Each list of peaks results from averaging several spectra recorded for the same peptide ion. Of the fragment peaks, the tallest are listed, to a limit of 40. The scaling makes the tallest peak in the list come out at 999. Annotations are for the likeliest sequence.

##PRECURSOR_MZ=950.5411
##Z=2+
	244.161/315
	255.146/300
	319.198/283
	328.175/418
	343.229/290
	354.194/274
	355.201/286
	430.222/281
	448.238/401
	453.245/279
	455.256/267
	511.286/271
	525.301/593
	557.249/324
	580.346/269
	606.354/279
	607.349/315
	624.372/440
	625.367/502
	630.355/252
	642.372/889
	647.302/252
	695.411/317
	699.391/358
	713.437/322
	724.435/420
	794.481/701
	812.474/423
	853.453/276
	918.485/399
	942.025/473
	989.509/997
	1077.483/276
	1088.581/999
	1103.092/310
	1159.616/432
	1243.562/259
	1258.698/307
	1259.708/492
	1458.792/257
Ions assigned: 244.161 [a3], 319.198 [y3], 430.222 [y4-H2O], 448.238 [y4], 525.301 [b6-H2O], 624.372 [b7-H2O], 642.372 [b7], 794.481 [b9-H2O], 812.474 [b9], 918.485 [y9], 942.025 [prec-NH3++], 989.509 [y10], 1088.581 [y11], 1159.616 [y12], 1258.698 [y13], 1458.792 [y15]
Match: LGTVATVVAVANATAIEATK (0.90)
Modifications: none; Monoisotopic mass: 1899.0677 Da; Explained intensity: 52%; Order not fixed by the main ion series: L1-A5, T6-V7, N12-I16, A18-K20

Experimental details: Organism of origin: Zea mays. Ions fragmented via CID.